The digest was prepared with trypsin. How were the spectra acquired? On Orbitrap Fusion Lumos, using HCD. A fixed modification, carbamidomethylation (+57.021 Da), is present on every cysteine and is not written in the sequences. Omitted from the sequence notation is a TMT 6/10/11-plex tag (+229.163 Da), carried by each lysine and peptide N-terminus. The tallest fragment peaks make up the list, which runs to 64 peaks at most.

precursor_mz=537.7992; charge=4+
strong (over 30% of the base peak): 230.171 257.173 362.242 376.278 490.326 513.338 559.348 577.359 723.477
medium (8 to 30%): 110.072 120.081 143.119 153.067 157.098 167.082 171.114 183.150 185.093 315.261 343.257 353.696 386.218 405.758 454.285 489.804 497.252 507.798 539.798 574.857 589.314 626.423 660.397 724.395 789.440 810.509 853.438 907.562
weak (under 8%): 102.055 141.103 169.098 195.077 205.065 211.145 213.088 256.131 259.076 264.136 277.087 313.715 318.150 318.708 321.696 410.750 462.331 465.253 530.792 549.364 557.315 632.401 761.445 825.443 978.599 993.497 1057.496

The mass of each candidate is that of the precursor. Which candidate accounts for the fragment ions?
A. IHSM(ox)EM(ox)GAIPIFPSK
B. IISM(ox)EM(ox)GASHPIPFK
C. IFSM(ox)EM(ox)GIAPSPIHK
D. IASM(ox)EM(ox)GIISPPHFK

Best fit: C
Per candidate, the matched b and y ions number 2 for A, 2 for B, 20 for C and 3 for D.

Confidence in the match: 99%
Interpreted peaks: 102.055 (imm(E)) | 110.072 (imm(H)) | 120.081 (imm(F)) | 141.103 (AP-CO internal) | 143.119 (GI-CO internal) | 157.098 (PS-CO internal) | 167.082 (PS-H2O internal) | 169.098 (AP internal) | 171.114 (GI internal) | 183.150 (PI-CO internal) | 185.093 (PS internal) | 205.065 (M(ox)G internal) | 211.145 (PI internal) | 230.171 (tag ion) | 256.131 (APS internal) | 257.173 (y(2)++) | 259.076 (M(ox)E-H2O internal) | 277.087 (M(ox)E internal) | 313.715 (y(3)++) | 315.261 (a(1)+) | 318.150 (M(ox)GI internal) | 343.257 (b(1)+) | 362.242 (y(4)++) | 376.278 (y(1)+) | 405.758 (y(5)++) | 454.285 (y(6)++) | 462.331 (a(2)+) | 489.804 (y(7)++) | 490.326 (b(2)+) | 513.338 (y(2)+) | 549.364 (a(3)+) | 559.348 (b(3)-H2O+) | 574.857 (y(9)++) | 577.359 (b(3)+) | 626.423 (y(3)+) | 660.397 (b(4)-CH4SO+) | 723.477 (y(4)+) | 724.395 (b(4)+) | 789.440 (b(5)-CH4SO+) | 810.509 (y(5)+) | 825.443 (a(5)+) | 853.438 (b(5)+) | 907.562 (y(6)+) | 978.599 (y(7)+) | 993.497 (b(7)-CH4SO+) | 1057.496 (b(7)+)